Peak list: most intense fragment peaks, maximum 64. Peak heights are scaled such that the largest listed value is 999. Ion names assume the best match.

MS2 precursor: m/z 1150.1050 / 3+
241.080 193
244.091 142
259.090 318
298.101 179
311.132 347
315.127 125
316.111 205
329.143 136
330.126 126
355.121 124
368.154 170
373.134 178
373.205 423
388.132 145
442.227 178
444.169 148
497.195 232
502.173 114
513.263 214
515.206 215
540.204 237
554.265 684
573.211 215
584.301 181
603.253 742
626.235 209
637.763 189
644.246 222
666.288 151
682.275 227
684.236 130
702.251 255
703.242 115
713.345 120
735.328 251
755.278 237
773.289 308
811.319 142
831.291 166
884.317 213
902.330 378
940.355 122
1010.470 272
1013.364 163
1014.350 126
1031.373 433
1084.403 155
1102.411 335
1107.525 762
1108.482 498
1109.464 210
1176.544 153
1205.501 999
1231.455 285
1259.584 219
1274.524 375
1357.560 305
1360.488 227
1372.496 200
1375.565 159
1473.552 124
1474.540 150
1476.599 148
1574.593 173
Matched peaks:
  373.205 y3
  540.204 y4
  682.275 y6
  811.319 y7
  940.355 y8
  1205.501 y11
  603.253 y11²⁺
  1372.496 y12
  1473.552 y13
  1574.593 y14
  329.143 b3
  515.206 b5
  644.246 b6
  773.289 b7
  902.330 b8
  1031.373 b9
  1102.411 b10
  1231.455 b11
  1360.488 b12
  1474.540 b14
  442.227 y4-H3PO4
  513.263 y5-H3PO4
  584.301 y6-H3PO4
  713.345 y7-H3PO4
  1010.470 y10-H3PO4
  1107.525 y11-H3PO4
  554.265 y11-H3PO4²⁺
  1274.524 y12-H3PO4
  637.763 y12-H3PO4²⁺
  1375.565 y13-H3PO4
  311.132 b3-H2O
  368.154 b4-H2O
  497.195 b5-H2O
  626.235 b6-H2O
  755.278 b7-H2O
  884.317 b8-H2O
  1013.364 b9-H2O
  1014.350 b9-NH3
  1084.403 b10-H2O
  241.080 internal EE-H2O
  244.091 internal EGG
  259.090 internal EE
  298.101 internal GEE-H2O
  315.127 internal QGE
  316.111 internal GEE
  330.126 internal EEA
  373.134 internal EEGG
  388.132 internal EEE
  444.169 internal QGEE
Suggested sequence: EAQGEEEEEAEEGGEEAATTS[+79.9663]PPAEEAAS[+79.9663]PEK, probability 99%
Modifications: phosphorylation on S21 and phosphorylation on S29 | Protein: Neurofilament heavy polypeptide (Nefh, P16884) | Protein positions: 473-504 | Protein's organism: Rattus norvegicus | Stretches of unproven order: E1-Q3, G4-E5, E15-A18, P22-A24, P30-K32

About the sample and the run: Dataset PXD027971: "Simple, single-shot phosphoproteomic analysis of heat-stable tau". The study covers Macaca mulatta and Rattus norvegicus. Protein cleavage by trypsin. These spectra were measured on Q Exactive.